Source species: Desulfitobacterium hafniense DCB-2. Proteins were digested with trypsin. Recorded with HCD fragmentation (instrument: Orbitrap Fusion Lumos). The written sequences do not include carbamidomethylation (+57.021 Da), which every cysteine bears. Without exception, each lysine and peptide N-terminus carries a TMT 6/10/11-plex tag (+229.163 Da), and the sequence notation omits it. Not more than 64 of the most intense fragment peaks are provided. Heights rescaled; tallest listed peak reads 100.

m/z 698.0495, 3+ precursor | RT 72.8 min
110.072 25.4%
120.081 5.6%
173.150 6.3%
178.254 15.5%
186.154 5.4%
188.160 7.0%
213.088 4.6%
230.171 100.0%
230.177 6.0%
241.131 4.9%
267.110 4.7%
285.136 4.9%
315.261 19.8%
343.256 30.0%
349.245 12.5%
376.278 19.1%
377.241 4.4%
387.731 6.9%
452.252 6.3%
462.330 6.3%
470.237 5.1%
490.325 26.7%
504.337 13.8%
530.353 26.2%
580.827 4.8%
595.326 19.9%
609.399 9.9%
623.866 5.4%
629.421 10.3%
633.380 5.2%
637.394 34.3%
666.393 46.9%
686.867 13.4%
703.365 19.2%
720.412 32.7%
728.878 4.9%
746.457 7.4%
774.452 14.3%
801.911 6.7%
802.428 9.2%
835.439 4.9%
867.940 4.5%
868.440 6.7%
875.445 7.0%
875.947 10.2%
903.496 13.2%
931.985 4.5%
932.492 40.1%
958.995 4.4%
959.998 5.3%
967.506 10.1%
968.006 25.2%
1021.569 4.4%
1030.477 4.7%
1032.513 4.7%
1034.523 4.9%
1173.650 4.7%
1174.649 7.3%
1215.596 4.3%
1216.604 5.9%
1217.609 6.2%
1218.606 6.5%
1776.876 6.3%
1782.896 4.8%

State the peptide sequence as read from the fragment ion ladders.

The 3+ precursor at m/z 698.0495 corresponds to a neutral mass of 2091.127 Da.

y-ion series, C-terminus onward, starting at 19.018 (water plus a proton):
y1 376.278: +357.260 = K(+229.16)
y2 504.337: +128.059 = Q
y3 633.380: +129.043 = E
y4 720.412: +87.032 = S
y5 835.439: +115.027 = D
y6 932.492: +97.053 = P
The gap from the last y ion to the whole peptide (MH+) is 1159.64, which corresponds to an unresolved gap

b ladder, starting at 1.007 for a proton, read from the N-terminus:
b1 343.256: +342.249 = L/I with the terminal +229.16
b2 490.325: +147.069 = F
b3 637.394: +147.069 = F
b4 774.452: +137.058 = H
b5 903.496: +129.044 = E

Joining the ladders at b 903.496 and y 932.492: 257.15 = perhaps R + T (order unknown)

Sequence with mass gaps: LFFHE(257.15 Da)PDSEQK. L = Leu or Ile.

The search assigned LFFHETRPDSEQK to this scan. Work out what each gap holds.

257.15: TR, 257.149 by calculation
The peptide's calculated mass is 2091.115 Da.

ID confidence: near certain, 99%
Matched peaks: cleaved tag 230.171, y6 932.492, b3 637.394, y4 720.412, b1 343.256, b2 490.325, Imm-H 110.072, y8^2 595.326, a1 315.261, y1 376.278, b4 774.452, y2 504.337, b9^2 686.867, b5 903.496, y12^2 iso1 875.947, a3 609.399, a4 746.457, y12^2 875.445, b4^2 387.731, y11^2 801.911, a2 462.330, b5^2 452.252, Imm-F 120.081, y3 633.380, int. TRPD 470.237, y5 835.439, int. FH 285.136, b7^2 580.827, int. HE 267.110, int. PD 213.088